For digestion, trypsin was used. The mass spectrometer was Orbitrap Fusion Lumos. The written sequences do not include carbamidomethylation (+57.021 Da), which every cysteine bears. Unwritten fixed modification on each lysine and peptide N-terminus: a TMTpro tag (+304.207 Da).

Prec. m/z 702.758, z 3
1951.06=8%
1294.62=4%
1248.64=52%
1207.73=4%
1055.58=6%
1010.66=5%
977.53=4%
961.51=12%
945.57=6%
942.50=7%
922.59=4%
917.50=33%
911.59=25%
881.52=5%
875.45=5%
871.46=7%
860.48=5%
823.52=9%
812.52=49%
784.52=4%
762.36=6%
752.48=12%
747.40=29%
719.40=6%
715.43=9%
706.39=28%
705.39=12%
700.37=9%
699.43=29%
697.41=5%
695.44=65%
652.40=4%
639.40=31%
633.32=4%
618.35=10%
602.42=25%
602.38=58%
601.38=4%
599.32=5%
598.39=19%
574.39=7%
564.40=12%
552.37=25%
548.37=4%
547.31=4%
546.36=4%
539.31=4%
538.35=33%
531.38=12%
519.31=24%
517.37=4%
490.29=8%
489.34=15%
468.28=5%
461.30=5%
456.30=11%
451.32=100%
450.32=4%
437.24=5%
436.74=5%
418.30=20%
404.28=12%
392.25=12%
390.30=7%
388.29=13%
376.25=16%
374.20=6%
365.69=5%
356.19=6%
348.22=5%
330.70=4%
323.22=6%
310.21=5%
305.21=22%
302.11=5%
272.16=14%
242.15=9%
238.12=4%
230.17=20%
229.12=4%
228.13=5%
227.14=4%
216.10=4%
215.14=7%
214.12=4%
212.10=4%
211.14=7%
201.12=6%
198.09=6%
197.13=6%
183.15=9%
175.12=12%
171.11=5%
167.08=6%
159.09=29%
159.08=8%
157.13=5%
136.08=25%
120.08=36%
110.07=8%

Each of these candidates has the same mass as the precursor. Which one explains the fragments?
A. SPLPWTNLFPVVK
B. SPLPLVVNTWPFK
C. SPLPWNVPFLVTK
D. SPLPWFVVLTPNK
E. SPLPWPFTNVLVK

Answer: B
Ion types: b and y; matched: 4 for A, 11 for B, 7 for C, 4 for D and 4 for E.

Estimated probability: 0.99
Interpreted peaks: 120.08 immonium F; 159.09 immonium W; 305.21 intact tag; 310.21 internal PLV; 348.22 y(3)^2+; 392.25 b(1); 451.32 y(1); 461.30 a(2); 574.39 a(3); 598.39 y(2); 602.38 b(3); 695.44 y(3); 699.43 b(4); 784.52 a(5); 812.52 b(5); 881.52 y(4); 911.59 b(6); 1010.66 b(7); 1207.73 b(9)-H2O